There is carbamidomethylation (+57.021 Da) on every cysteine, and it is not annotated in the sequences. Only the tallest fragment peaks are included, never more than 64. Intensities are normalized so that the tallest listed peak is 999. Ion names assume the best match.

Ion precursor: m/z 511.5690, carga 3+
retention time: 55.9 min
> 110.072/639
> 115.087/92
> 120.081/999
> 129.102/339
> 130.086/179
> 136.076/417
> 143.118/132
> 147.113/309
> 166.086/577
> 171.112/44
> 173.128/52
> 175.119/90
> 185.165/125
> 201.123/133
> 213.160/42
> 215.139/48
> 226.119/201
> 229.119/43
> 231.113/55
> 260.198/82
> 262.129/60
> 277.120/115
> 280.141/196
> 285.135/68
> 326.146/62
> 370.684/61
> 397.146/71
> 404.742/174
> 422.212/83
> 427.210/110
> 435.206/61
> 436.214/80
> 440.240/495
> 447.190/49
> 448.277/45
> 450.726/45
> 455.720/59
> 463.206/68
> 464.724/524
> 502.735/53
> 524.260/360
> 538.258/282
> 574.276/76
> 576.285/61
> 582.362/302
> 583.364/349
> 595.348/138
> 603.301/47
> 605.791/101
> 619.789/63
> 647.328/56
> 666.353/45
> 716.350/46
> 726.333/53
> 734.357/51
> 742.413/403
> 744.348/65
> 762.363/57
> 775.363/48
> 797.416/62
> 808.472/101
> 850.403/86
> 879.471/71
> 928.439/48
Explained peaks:
166.086 y1+
326.146 b3+
463.206 b4+
576.285 b5+
647.328 b6+
734.357 b7+
436.214 b8++
928.439 b9+
464.724 b9++
538.258 b10++
619.789 b11++
277.120 y2-H2O+
716.350 b7-H2O+
427.210 b8-H2O++
455.720 b9-H2O++
110.072 immonium H
120.081 immonium F
136.076 immonium Y
Interpretation: STHHLASHGFYEF, probability 0.99
Formula: C71H93N19O20
Share of listed intensity explained: 42%
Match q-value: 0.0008
Specificity: one end was not made by the enzyme

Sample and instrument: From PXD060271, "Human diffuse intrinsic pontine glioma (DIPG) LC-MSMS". Derived from Homo sapiens. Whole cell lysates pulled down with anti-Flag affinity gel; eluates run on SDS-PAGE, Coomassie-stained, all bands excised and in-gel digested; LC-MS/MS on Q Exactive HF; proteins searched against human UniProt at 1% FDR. Sample details: material: cells; extract: anti-Flag immunoprecipitation. The digest was prepared with trypsin. Fragmentation was carried out by HCD, with Q Exactive HF as the instrument.